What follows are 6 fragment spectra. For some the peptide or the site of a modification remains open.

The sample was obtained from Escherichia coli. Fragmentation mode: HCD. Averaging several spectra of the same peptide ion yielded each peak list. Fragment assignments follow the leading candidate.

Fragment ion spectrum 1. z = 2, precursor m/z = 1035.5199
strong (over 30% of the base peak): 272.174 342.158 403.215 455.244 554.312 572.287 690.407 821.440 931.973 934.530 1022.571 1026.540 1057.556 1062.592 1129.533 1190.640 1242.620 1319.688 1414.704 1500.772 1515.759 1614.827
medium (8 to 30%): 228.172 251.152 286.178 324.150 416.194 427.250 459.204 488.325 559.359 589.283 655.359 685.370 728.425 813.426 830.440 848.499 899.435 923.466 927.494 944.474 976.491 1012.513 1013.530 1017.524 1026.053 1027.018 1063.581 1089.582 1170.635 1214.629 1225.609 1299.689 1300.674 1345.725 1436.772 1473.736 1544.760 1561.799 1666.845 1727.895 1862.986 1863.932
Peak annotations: y2 = 272.174; b3-H2O = 324.150; b3 = 342.158; y3 = 403.215; a4 = 427.250; b4 = 455.244; b5 = 554.312; y5 = 589.283; b6 = 655.359; b8 = 899.435; b9 = 1012.513; b9 iso1 = 1013.530; prec-NH3^2 = 1027.018; y11 = 1300.674
First choice: GFHLVTDEILN(deam)QLADMPR (0.99)
Molecular formula: C91H144N24O29S | Organism: Escherichia coli | Residues the ladder does not order: G1-H3, L10-L13, A14-D15, P17-R18

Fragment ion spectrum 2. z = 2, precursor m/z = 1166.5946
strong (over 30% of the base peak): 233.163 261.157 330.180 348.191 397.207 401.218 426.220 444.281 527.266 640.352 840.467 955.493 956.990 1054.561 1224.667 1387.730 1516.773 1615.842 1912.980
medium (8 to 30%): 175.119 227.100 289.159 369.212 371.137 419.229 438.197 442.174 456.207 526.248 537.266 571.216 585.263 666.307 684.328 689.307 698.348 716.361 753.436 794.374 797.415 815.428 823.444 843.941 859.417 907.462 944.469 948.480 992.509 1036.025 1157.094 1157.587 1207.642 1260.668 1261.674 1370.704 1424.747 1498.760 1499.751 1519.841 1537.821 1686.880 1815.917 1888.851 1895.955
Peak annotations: a2 = 233.163; b2 = 261.157; b3-H2O = 330.180; b3 = 348.191; internal-LSAP = 369.212; internal-PEAV = 397.207; b4-H2O = 401.218; b4 = 419.229; internal-PEAVE = 526.248; internal-PEAVEY = 689.307; b7-H2O = 698.348; b7 = 716.361; b8-H2O = 797.415; b8 = 815.428; y7-H2O = 823.444; b9 = 944.469; y17-H2O^2 = 948.480; prec-H2O^2 = 1157.587; y11-H2O = 1207.642; y12-H2O = 1370.704; y13-H2O = 1499.751; y17-H2O = 1895.955
First choice: FLSAPEAVEYGLVDSILTHRN(deam) (0.90)
Molecular formula: C105H162N26O34 | Organism: Escherichia coli | Residues the ladder does not order: F1-L2, P5-A7, Y10-N21

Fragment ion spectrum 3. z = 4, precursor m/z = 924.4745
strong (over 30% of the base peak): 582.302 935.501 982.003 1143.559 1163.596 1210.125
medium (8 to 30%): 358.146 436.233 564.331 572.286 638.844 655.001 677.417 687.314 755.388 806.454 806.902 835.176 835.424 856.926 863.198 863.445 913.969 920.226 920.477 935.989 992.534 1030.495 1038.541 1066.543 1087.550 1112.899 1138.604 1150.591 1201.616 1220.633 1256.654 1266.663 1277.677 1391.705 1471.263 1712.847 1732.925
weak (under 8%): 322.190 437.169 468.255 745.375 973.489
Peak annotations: y2 = 322.190; internal-PME = 358.146; y3 = 436.233; internal-TGYD = 437.169; y7^2 = 468.255; y4 = 564.331; b11^2 = 572.286; y9^2 = 582.302; y10^2 = 638.844; y16^3 = 655.001; y5 = 677.417; b7 = 755.388; y6 = 806.454; y14^2 = 856.926; prec-NH3^4 = 920.226; prec-NH3^4 iso1 = 920.477; y7 = 935.501; y16-NH3^2 = 973.489; y16^2 = 982.003; y17^2 = 1038.541; y8 = 1066.543; y19^2 = 1138.604; b11 = 1143.559; y9 = 1163.596; b22-NH3^2 = 1201.616; b22^2 = 1210.125; b12 = 1256.654; b23^2 = 1266.663; y11 = 1391.705; y14 = 1712.847; b16 = 1732.925
First choice: FVLSNGHGSMLIYSLLHLTGYDLPMEELKNFR (0.99)
Molecular formula: C169H260N42O47S2 | Organism: Escherichia coli | Residues the ladder does not order: F1-H7, G8-L11, S14-L15, H17-L18, T19-Y21, F31-R32

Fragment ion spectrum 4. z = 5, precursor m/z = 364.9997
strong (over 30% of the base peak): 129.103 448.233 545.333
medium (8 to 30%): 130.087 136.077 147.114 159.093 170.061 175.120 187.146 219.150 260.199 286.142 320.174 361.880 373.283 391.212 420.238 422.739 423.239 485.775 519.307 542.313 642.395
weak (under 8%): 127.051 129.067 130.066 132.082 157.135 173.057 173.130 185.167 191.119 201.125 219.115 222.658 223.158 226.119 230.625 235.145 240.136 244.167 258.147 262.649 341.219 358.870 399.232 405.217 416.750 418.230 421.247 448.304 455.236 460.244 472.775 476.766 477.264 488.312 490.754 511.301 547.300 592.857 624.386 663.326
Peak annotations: y1-H2O = 129.103; y1-NH3 = 130.087; y1 = 147.114; imm(W) = 159.093; y4^2 = 230.625; y9^3 = 361.880; b3 = 405.217; y7^2 = 421.247; y4 = 460.244; y8-H2O^2 = 476.766; y8-NH3^2 = 477.264; y8^2 = 485.775; b7^2 = 490.754; y9^2 = 542.313
First choice: FKEFWIERPKPTDK (0.90)
Molecular formula: C87H129N21O22 | Organism: Escherichia coli | Residues the ladder does not order: F1-E3, F4-W5, R8-K10, P11-D13

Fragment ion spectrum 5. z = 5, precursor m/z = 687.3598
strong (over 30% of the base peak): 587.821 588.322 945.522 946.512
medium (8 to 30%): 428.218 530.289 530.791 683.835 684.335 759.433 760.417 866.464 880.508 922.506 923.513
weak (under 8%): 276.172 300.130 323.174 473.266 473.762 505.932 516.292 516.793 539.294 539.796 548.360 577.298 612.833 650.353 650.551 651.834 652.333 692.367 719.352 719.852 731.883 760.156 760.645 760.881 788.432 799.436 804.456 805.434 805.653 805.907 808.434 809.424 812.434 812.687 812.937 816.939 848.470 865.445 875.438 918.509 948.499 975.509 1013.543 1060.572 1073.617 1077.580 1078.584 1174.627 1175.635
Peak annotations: y8^2 = 473.266; y8^2 iso1 = 473.762; y4 = 548.360; b7-NH3 = 692.367; y13^2 = 759.433; y14-NH3^2 = 808.434; y14^2 = 816.939; y7 = 848.470; y8 = 945.522; y8 iso1 = 946.512; y9 = 1073.617
First choice: GEPLLAQQHIEGHYQVDPSLFKPNADFLLR (0.60); something unlisted (0.40)

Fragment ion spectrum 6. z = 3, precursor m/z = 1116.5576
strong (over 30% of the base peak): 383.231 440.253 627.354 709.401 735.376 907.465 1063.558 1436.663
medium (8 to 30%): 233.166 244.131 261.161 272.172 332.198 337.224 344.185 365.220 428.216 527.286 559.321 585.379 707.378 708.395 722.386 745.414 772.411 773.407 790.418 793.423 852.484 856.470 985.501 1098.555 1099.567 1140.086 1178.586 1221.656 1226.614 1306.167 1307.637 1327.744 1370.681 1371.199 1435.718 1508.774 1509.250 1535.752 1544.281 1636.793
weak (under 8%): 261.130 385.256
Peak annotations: a2 = 233.166; b2 = 261.161; y2 = 272.172; b3 = 332.198; y3 = 385.256; y5 = 559.321; y6 = 722.386; y7 = 793.423; y8 = 907.465; y10 = 1063.558; y11 = 1178.586; b10 = 1226.614; y23^2 = 1306.167; y12 = 1307.637; y24^2 = 1370.681; y24^2 iso1 = 1371.199; y13 = 1436.663; y26^2 = 1508.774; y14 = 1535.752; y27^2 = 1544.281; y15 = 1636.793
First choice: FLAFEEGYLRPQFITVEEDGVNAYSSLPR (0.99)
Molecular formula: C154H227N37O47 | Residues the ladder does not order: F1-L2, F4-E5, G7-R10, P11-I14, G20-V21, P28-R29